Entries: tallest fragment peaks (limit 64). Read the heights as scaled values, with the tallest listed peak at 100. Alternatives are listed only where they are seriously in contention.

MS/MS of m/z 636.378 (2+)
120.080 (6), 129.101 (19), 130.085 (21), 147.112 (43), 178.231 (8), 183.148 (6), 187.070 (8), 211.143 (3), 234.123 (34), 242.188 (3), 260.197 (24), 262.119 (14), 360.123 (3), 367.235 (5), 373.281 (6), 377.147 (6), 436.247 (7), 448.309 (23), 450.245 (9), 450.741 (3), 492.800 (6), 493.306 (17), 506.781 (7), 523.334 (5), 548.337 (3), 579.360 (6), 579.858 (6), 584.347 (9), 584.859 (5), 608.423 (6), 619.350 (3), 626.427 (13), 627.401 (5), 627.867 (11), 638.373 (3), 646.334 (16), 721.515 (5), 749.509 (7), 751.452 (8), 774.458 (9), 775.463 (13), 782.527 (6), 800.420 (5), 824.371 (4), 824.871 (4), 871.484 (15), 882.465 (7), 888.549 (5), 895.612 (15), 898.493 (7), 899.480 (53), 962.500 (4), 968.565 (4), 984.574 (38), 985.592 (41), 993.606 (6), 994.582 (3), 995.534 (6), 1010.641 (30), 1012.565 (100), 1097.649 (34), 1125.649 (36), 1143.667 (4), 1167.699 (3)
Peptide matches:
* NFDLRPGVLIK	99%
PTMs: none | Monoisotopic mass: 1270.7398 Da | Intensity explained: 69% | Bond coverage: 9 of 10 | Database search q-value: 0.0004 | Neutral mass: 1270.741 Da | Order not fixed by the main ion series: P6-G7
Peaks accounted for: {"120.080": "F immonium", "129.101": "y1-H2O+", "130.085": "y1-NH3+", "147.112": "y1+", "234.123": "a2+", "242.188": "y2-H2O+", "260.197": "y2+", "262.119": "b2+", "360.123": "b3-NH3+", "367.235": "int(PGVL)", "373.281": "y3+", "377.147": "b3+", "448.309": "y8++", "450.245": "b8++", "506.781": "b9++", "579.360": "y10++", "579.858": "y10++ M+1", "626.427": "y6+", "627.867": "precursor-NH3++", "646.334": "b5+", "782.527": "y7+", "800.420": "b7+", "871.484": "a8+", "895.612": "y8+", "899.480": "b8+", "993.606": "y9-NH3+", "995.534": "b9-NH3+", "1010.641": "y9+", "1012.565": "b9+", "1097.649": "a10+", "1125.649": "b10+"}

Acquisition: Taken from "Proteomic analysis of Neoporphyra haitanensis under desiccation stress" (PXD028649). Taxonomy: Pyropia haitanensis. Conditions of this sample: material: thalli; treatment: desiccation to 5% relative water content. The proteins had been digested by trypsin. Note that the data were acquired on Orbitrap Fusion Lumos with HCD fragmentation.